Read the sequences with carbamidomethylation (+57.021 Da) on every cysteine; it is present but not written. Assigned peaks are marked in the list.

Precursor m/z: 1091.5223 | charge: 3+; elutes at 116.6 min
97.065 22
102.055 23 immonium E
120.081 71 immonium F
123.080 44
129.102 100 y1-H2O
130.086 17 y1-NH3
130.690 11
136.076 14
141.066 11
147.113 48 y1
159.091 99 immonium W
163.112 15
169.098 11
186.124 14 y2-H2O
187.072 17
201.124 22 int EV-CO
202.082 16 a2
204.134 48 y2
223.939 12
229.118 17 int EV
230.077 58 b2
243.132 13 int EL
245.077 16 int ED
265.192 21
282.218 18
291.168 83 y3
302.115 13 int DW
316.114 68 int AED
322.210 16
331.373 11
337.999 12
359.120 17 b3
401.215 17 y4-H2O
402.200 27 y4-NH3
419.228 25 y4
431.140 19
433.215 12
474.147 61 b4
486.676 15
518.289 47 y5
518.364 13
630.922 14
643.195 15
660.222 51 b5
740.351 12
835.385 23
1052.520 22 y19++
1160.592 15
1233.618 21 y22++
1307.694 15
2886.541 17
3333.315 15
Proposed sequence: [Carbamyl]-DAEDWFFSKTEELNREVATNSELVQSGK
Conf.: fairly confident, 90%
Modified residues: carbamylation on the N-terminus
Molecular formula: C141H214N38O52
Calculated monoisotopic mass: 3271.5269 Da
Precursor mass error: +5.5 ppm
Matched intensity: 71%
Observed mass: 3271.545 Da
Residues whose order the peaks leave open: D1-A2, F7-K9, T10-L23

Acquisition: Biological source: Homo sapiens. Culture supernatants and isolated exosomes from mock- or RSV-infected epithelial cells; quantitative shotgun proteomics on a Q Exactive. Digest: trypsin. Fragmentation was carried out by HCD.